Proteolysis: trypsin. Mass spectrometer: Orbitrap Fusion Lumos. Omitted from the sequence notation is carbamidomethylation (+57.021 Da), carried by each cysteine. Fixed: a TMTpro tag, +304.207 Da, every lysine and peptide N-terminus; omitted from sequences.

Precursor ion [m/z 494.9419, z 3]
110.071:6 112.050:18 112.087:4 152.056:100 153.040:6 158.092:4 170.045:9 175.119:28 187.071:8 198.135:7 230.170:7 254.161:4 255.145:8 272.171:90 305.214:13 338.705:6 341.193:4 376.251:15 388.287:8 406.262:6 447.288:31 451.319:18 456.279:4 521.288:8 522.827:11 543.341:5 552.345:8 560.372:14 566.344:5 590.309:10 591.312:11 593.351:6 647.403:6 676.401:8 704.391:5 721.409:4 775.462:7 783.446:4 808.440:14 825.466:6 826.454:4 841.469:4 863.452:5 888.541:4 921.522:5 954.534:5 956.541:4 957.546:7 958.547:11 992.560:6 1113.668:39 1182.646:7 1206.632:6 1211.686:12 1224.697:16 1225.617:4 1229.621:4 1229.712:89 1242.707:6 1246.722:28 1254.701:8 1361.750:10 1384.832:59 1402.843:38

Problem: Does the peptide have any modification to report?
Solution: Yes. Modification(s): phosphorylation on S8.

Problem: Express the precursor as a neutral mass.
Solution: With 1.00728 as the proton mass, (m/z − 1.00728) × 3 = 1481.804 Da.

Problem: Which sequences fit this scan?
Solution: {"AAISQLRS[Phospho]PR": "confident"}

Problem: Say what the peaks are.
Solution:
ion	m/z
immonium R-NH3	112.087
y(1)-NH3	158.092
y(1)	175.119
y(2)-H2O	254.161
y(2)-NH3	255.145
y(2)	272.171
whole tag	305.214
y(3)-H3PO4	341.193
b(1)	376.251
b(2)	447.288
b(7)++	522.827
b(3)	560.372
b(4)	647.403
b(5)	775.462
y(7)-H3PO4	825.466
b(6)	888.541
b(8)-H3PO4	1113.668

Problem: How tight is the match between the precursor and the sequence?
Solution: Theoretical m/z = 494.9419, thus error = -0.1 ppm.

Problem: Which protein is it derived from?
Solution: Serine/threonine-protein kinase OSR1 (Oxsr1, Q6P9R2), residues 352 to 361 (shared; other genes: 1).

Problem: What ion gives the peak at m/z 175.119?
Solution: m/z: 175.119 | Ion: y(1) | Description: the last residue (R), charge 1+

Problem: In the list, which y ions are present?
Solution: y1 and y2.